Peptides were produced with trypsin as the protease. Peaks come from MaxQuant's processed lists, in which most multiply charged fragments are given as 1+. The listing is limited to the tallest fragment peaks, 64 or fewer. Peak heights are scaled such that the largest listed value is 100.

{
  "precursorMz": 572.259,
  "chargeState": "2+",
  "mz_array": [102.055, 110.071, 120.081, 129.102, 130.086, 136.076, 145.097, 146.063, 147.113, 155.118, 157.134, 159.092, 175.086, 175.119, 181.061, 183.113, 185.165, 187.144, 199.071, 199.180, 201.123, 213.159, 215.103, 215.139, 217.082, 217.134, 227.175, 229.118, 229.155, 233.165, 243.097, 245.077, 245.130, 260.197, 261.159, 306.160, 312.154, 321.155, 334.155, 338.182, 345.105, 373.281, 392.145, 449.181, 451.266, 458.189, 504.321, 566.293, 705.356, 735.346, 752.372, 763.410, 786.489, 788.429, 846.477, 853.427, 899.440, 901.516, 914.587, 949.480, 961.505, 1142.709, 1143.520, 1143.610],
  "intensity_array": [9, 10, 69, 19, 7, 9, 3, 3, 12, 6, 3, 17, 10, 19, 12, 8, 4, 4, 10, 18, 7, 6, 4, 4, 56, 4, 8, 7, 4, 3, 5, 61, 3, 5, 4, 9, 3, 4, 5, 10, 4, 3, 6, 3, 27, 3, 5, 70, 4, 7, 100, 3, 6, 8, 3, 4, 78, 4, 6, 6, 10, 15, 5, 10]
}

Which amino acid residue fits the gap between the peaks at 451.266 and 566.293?
Subtraction gives 115.027, which matches the residue mass of aspartate (D) (115.027).

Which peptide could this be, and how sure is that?
1) DEFWDLYR (0.99)

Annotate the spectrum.
- 102.055: immonium E
- 120.081: immonium F
- 136.076: immonium Y
- 159.092: immonium W
- 175.119: y1
- 201.123: int. DL-CO
- 217.082: a2
- 229.118: int. DL
- 245.077: b2
- 306.160: int. FW-CO
- 321.155: y2-NH3
- 334.155: int. FW
- 338.182: y2
- 392.145: b3
- 449.181: int. FWD
- 451.266: y3
- 566.293: y4
- 735.346: y5-NH3
- 752.372: y5
- 899.440: y6

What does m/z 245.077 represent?
At m/z 245.077 the ion is b2, which denotes the first 2 residues (DE), charge 1+.

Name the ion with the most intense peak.
The ion observed at m/z 752.372 is y5. It represents the last 5 residues (WDLYR), charge 1+.

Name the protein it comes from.
Protein CMSS1 (LOC107797834, A0A1S4AI04, Nicotiana tabacum), residues 238 to 245; the same sequence is also encoded elsewhere (other genes: 2).